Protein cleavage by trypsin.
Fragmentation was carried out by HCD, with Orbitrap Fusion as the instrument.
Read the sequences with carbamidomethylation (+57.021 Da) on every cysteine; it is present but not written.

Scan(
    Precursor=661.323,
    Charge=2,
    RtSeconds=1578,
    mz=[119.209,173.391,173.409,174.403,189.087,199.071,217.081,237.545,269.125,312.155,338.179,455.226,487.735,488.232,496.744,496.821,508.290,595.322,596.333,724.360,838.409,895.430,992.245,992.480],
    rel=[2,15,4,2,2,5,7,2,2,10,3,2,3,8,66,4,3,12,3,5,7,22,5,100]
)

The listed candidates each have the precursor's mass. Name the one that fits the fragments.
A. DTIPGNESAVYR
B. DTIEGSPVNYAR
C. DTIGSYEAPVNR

The answer is A, DTIPGNESAVYR. Compare the matched b and y ions: 9 for A, 3 for B and 3 for C.

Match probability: 99%
Peak labels:
| m/z | ion |
|---|---|
| 338.179 | y2 |
| 508.290 | y4 |
| 595.322 | y5 |
| 724.360 | y6 |
| 838.409 | y7 |
| 895.430 | y8 |
| 992.480 | y9 |
| 496.744 | y9^2+ |
| 217.081 | b2 |
| 487.735 | y9-H2O^2+ |
| 488.232 | y9-NH3^2+ |
| 199.071 | b2-H2O |
| 312.155 | b3-H2O |
| 189.087 | a2 |
| 269.125 | PGN internal |